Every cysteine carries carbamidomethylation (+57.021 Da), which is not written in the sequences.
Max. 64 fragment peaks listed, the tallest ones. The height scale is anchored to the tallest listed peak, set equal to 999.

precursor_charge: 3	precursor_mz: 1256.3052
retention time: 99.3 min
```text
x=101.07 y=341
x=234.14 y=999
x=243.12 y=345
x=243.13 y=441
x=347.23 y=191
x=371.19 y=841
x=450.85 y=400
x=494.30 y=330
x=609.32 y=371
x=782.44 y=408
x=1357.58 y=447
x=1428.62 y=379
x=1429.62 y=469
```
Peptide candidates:
1. LEQLQGIITATSANTELVLETLAEM(ox)DDLEDFLSK: 0.90
Modifications: oxidation on M25; Chemical formula: C163H268N38O61S; Monoisotopic mass: 3765.8758 Da; Share of listed intensity explained: 87%; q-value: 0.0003; From protein: Inter-alpha-trypsin inhibitor heavy chain 2 (ITIH2, F7DAF6); Residues: 538-571; Protein's organism: Equus caballus; Precursor neutral mass: 3765.894 Da; Stretches of unproven order: L1-E2, L4-I7, I8-L22, E24-E29, S33-K34
Labelled peaks: y2 at 234.14, b3 at 371.19, y12 iso1 at 1429.62, y11 at 1357.58, b2 at 243.13, b7 at 782.44, y12 at 1428.62, y5 at 609.32, imm Q at 101.07, y4 at 494.30, y3 at 347.23

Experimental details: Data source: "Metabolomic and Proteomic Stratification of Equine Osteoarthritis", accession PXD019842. The biological material was derived from Equus caballus. Protein digestion was performed with trypsin. The measurements were made on Q Exactive.